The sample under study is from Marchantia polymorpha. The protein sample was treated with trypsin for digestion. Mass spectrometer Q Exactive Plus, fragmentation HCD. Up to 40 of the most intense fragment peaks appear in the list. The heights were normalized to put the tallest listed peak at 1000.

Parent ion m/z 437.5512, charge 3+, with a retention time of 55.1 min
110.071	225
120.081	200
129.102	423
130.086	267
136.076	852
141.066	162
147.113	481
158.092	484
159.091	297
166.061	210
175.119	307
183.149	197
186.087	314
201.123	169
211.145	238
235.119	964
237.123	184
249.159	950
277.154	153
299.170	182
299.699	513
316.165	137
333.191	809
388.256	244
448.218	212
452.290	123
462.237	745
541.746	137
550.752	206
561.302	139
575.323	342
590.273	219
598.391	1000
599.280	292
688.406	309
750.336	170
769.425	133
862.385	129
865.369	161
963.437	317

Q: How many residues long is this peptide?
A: It has 11 residues.

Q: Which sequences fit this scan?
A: IPHTADDLDWK
Confidence in the match: firm, 99%

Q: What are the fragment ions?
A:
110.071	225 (imm(H))
120.081	200 (n/a)
129.102	423 (y(1)-H2O)
130.086	267 (y(1)-NH3)
136.076	852 (n/a)
141.066	162 (n/a)
147.113	481 (y(1))
158.092	484 (n/a)
159.091	297 (imm(W))
166.061	210 (n/a)
175.119	307 (n/a)
183.149	197 (a(2))
186.087	314 (n/a)
201.123	169 (n/a)
211.145	238 (b(2))
235.119	964 (n/a)
237.123	184 (n/a)
249.159	950 (n/a)
277.154	153 (n/a)
299.170	182 (n/a)
299.699	513 (n/a)
316.165	137 (y(2)-NH3)
333.191	809 (y(2))
388.256	244 (n/a)
448.218	212 (y(3))
452.290	123 (n/a)
462.237	745 (n/a)
541.746	137 (y(9)-H2O++)
550.752	206 (y(9)++)
561.302	139 (y(4))
575.323	342 (n/a)
590.273	219 (y(10)-H2O++)
598.391	1000 (n/a)
599.280	292 (y(10)++)
688.406	309 (n/a)
750.336	170 (b(7))
769.425	133 (n/a)
862.385	129 (y(7))
865.369	161 (n/a)
963.437	317 (y(8))
Likely interfering peptide: NALLPSMK/2 at m/z 437.25, with b(2) at 186.09, b(3) at 299.17, y(4) at 462.24, y(5) at 575.32, y(6) at 688.41